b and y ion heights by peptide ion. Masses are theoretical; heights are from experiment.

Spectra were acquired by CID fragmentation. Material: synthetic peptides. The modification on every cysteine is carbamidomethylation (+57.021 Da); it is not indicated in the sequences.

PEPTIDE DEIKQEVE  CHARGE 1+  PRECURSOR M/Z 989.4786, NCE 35
```
358.161(5) <b3>
376.171(1) <y3>
486.256(11) <b4>
504.230(5) <y4>
614.314(24) <b5>
632.325(19) <y5>
743.357(36) <b6>
745.409(27) <y6>
842.425(100) <b7>
874.452(27) <y7>
```

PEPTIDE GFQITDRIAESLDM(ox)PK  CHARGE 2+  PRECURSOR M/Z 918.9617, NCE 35
```
333.156(3) <b3>
391.201(24) <y3>
446.240(2) <b4>
466.253(1) <b8^2>
506.228(5) <y4>
510.258(1) <y9^2>
547.287(2) <b5>
566.293(1) <b10^2>
588.308(15) <y10^2>
609.809(1) <b11^2>
619.312(2) <y5>
645.822(2) <y11^2>
662.314(6) <b6>
696.345(1) <y12^2>
706.344(24) <y6>
723.865(4) <b13^2>
797.383(3) <b14^2>
816.917(2) <y14^2>
818.416(7) <b7>
835.387(7) <y7>
845.909(5) <b15^2>
890.451(7) <y15^2>
906.424(8) <y8>
931.500(6) <b8>
1002.537(14) <b9>
1019.508(4) <y9>
1131.579(41) <b10>
1175.609(26) <y10>
1218.611(7) <b11>
1290.636(2) <y11>
1331.695(11) <b12>
1391.683(2) <y12>
1446.722(100) <b13>
1504.768(2) <y13>
1593.758(28) <b14>
1632.826(1) <y14>
```

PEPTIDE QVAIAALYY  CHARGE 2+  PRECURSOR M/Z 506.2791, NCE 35
```
182.081(57) <y1>
228.134(1) <b2>
299.171(1) <b3>
345.145(44) <y2>
412.255(3) <b4>
458.229(27) <y3>
483.293(12) <b5>
529.266(3) <y4>
554.330(34) <b6>
600.303(5) <y5>
667.414(55) <b7>
713.387(1) <y6>
784.424(2) <y7>
830.477(100) <b8>
883.492(1) <y8>
```

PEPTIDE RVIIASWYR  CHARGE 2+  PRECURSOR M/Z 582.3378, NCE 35
```
175.119(18) <y1>
256.177(3) <b2>
277.195(2) <b5^2>
306.150(1) <y4^2>
338.182(5) <y2>
341.669(5) <y5^2>
369.261(5) <b3>
398.211(2) <y6^2>
482.345(13) <b4>
495.282(6) <b8^2>
504.287(5) <y8^2>
524.262(8) <y3>
553.382(100) <b5>
611.294(9) <y4>
640.414(23) <b6>
682.331(18) <y5>
795.415(16) <y6>
826.493(48) <b7>
908.499(30) <y7>
989.557(38) <b8>
1007.567(53) <y8>
```

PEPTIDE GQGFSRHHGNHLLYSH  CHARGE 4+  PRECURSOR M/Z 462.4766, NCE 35
```
156.077(3) <y1>
186.087(4) <b2>
243.109(2) <y2>
257.138(1) <y6^3>
257.461(1) <b7^3>
260.132(1) <y4^2>
295.152(1) <y7^3>
303.148(1) <b8^3>
314.159(1) <y8^3>
316.674(3) <y5^2>
317.159(1) <b6^2>
322.155(1) <b9^3>
359.846(5) <y9^3>
360.169(5) <b10^3>
385.203(2) <y6^2>
390.177(1) <b4>
405.855(13) <b11^3>
406.172(13) <y3>
442.225(2) <y7^2>
454.218(64) <b8^2>
470.735(2) <y8^2>
477.209(1) <b5>
481.245(2) <b13^3>
486.576(3) <y12^3>
519.256(16) <y4>
535.599(8) <y13^3>
539.265(4) <y9^2>
539.750(4) <b10^2>
554.606(100) <y14^3>
597.292(1) <y15^3>
607.794(1) <y10^2>
608.279(16) <b11^2>
632.340(2) <y5>
633.310(1) <b6>
664.821(2) <b12^2>
721.363(1) <b13^2>
729.361(1) <y12^2>
769.399(1) <y6>
770.369(1) <b7>
802.895(1) <y13^2>
831.406(1) <y14^2>
907.428(1) <b8>
940.464(1) <y8>
1078.493(1) <b10>
```

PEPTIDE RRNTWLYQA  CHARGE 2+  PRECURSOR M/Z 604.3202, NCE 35
```
218.114(9) <y2>
264.654(2) <b4^2>
313.210(10) <b2>
357.693(9) <b5^2>
381.177(12) <y3>
414.235(20) <b6^2>
427.252(9) <b3>
494.261(4) <y4>
495.767(51) <b7^2>
526.270(3) <y8^2>
528.300(4) <b4>
559.796(100) <b8^2>
680.340(5) <y5>
714.379(5) <b5>
781.388(1) <y6>
827.464(6) <b6>
895.431(1) <y7>
990.527(7) <b7>
1051.532(4) <y8>
```

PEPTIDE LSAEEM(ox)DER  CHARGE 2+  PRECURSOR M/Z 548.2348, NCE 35
```
175.119(7) <y1>
201.123(22) <b2>
272.160(3) <b3>
283.616(1) <y4^2>
304.162(59) <y2>
348.137(2) <y5^2>
401.203(19) <b4>
412.658(5) <y6^2>
419.188(15) <y3>
448.177(90) <y7^2>
491.693(33) <y8^2>
530.246(33) <b5>
566.224(31) <y4>
677.281(10) <b6>
695.266(69) <y5>
792.308(52) <b7>
824.309(51) <y6>
895.346(100) <y7>
921.351(6) <b8>
982.378(25) <y8>
```

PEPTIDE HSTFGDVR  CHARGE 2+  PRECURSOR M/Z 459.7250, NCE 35
```
175.119(10) <y1>
223.622(1) <y4^2>
225.098(36) <b2>
265.622(1) <b5^2>
274.187(100) <y2>
297.156(1) <y5^2>
323.135(1) <b6^2>
326.146(3) <b3>
389.214(2) <y3>
391.196(1) <y7^2>
446.236(10) <y4>
473.214(2) <b4>
530.236(3) <b5>
593.304(17) <y5>
645.263(73) <b6>
694.352(60) <y6>
744.331(4) <b7>
781.384(52) <y7>
```

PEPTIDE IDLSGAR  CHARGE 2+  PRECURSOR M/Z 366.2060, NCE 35
```
175.119(1) <y1>
229.118(55) <b2>
246.156(1) <y2>
252.150(4) <y5^2>
303.178(23) <y3>
309.664(1) <y6^2>
342.202(16) <b3>
390.210(39) <y4>
429.234(6) <b4>
486.256(1) <b5>
503.294(100) <y5>
557.293(1) <b6>
618.321(22) <y6>
```

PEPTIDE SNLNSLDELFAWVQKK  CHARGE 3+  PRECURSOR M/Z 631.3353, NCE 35
```
202.082(10) <b2>
202.137(10) <y3^2>
251.671(1) <y4^2>
275.208(1) <y2>
315.166(6) <b3>
344.711(1) <y5^2>
380.229(1) <y6^2>
403.266(1) <y3>
429.209(2) <b4>
453.763(1) <y7^2>
502.335(1) <y4>
510.305(1) <y8^2>
516.241(1) <b5>
574.827(2) <y9^2>
632.340(1) <y10^2>
688.882(16) <y11^2>
732.398(53) <y12^2>
744.352(1) <b7>
759.451(1) <y6>
789.420(84) <y13^2>
845.962(100) <y14^2>
873.395(1) <b8>
873.446(1) <b15^2>
902.983(2) <y15^2>
906.520(1) <y7>
986.479(1) <b9>
1019.604(1) <y8>
1133.547(1) <b10>
1148.646(1) <y9>
1204.584(1) <b11>
1263.673(1) <y10>
1390.664(1) <b12>
1463.789(1) <y12>
```

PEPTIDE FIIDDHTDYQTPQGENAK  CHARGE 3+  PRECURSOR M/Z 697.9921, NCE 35
```
218.150(1) <y2>
231.121(1) <y4^2>
261.160(11) <b2>
332.193(2) <y3>
371.182(1) <b6^2>
372.188(49) <y7^2>
374.244(3) <b3>
422.712(11) <y8^2>
461.235(1) <y4>
479.219(2) <b8^2>
486.741(4) <y9^2>
489.271(4) <b4>
518.257(11) <y5>
560.751(7) <b9^2>
568.273(11) <y10^2>
604.298(3) <b5>
624.780(26) <b10^2>
646.315(8) <y6>
675.304(77) <b11^2>
676.310(19) <y12^2>
723.830(1) <b12^2>
741.357(2) <b6>
743.368(89) <y7>
802.353(5) <y14^2>
816.370(2) <b14^2>
842.404(1) <b7>
844.416(23) <y8>
859.866(18) <y15^2>
916.408(100) <y16^2>
937.913(3) <b16^2>
957.431(7) <b8>
972.474(4) <y9>
972.950(4) <y17^2>
973.432(6) <b17^2>
1120.495(6) <b9>
1135.538(4) <y10>
1248.553(7) <b10>
1250.565(3) <y11>
1349.601(15) <b11>
1351.612(4) <y12>
1574.712(1) <b13>
```

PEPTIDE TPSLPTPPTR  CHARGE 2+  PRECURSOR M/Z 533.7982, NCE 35
```
175.119(1) <y1>
199.108(6) <b2>
276.167(1) <y2>
286.140(4) <b3>
286.164(4) <y5^2>
334.690(14) <y6^2>
373.219(1) <y3>
391.232(1) <y7^2>
399.224(22) <b4>
434.748(1) <y8^2>
470.272(11) <y4>
483.274(7) <y9^2>
496.277(1) <b5>
571.320(3) <y5>
597.324(3) <b6>
668.373(100) <y6>
694.377(1) <b7>
781.457(3) <y7>
791.430(1) <b8>
868.489(7) <y8>
892.477(1) <b9>
965.541(1) <y9>
```

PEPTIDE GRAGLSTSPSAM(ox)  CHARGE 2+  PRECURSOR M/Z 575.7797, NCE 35
```
166.053(6) <y1>
214.130(2) <b2>
237.090(10) <y2>
271.656(1) <b6^2>
285.167(1) <b3>
322.180(1) <b7^2>
324.122(3) <y3>
342.188(1) <b4>
365.696(1) <b8^2>
421.175(84) <y4>
455.272(23) <b5>
457.738(1) <b10^2>
493.257(8) <b11^2>
508.207(25) <y5>
542.305(10) <b6>
547.269(1) <y11^2>
609.255(5) <y6>
643.352(27) <b7>
696.287(14) <y7>
730.384(100) <b8>
809.371(2) <y8>
827.437(2) <b9>
866.392(1) <y9>
914.469(15) <b10>
937.430(4) <y10>
985.506(51) <b11>
```